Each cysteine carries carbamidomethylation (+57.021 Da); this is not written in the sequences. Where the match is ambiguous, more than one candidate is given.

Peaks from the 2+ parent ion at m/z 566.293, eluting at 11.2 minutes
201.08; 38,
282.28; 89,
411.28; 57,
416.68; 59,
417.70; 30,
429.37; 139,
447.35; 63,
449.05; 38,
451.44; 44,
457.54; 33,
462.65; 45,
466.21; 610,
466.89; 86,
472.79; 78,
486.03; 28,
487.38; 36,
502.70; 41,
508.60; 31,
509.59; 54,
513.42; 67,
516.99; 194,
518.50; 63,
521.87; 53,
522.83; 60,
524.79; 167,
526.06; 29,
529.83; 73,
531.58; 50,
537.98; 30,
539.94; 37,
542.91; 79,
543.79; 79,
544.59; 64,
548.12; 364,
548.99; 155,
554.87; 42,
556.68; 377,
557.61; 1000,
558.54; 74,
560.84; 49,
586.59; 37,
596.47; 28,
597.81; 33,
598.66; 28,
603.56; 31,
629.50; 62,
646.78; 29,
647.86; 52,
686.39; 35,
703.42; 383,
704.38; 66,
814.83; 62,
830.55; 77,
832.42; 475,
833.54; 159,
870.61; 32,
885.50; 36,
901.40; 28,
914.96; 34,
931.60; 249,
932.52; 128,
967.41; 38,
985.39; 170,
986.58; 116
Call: VTVEGQAYHK [confident, 99%]
Modifications: none
Formula: C50H78N14O16
Monoisotopic mass: 1130.5720 Da
Bonds covered: 7 of 9
Precursor neutral mass: 1130.571 Da
Order not fixed by the main ion series: G5-Q6, Y8-H9
Ion assignments:
447.35	y3
518.50	y4
703.42	y6
832.42	y7
931.60	y8
466.21	y8^2+
516.99	y9^2+
201.08	b2
429.37	b4
985.39	b9
686.39	y6-NH3
282.28	b3-H2O
411.28	b4-H2O
596.47	b6-H2O
830.55	b8-H2O
557.61	precursor-H2O^2+
704.38	y6 13C
833.54	y7 13C
932.52	y8 13C
986.58	b9 13C

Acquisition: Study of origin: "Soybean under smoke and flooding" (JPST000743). Enzymatic digestion was performed using trypsin. Acquisition instrument: LTQ Orbitrap. Fragment m/z values are accurate only to about 0.5.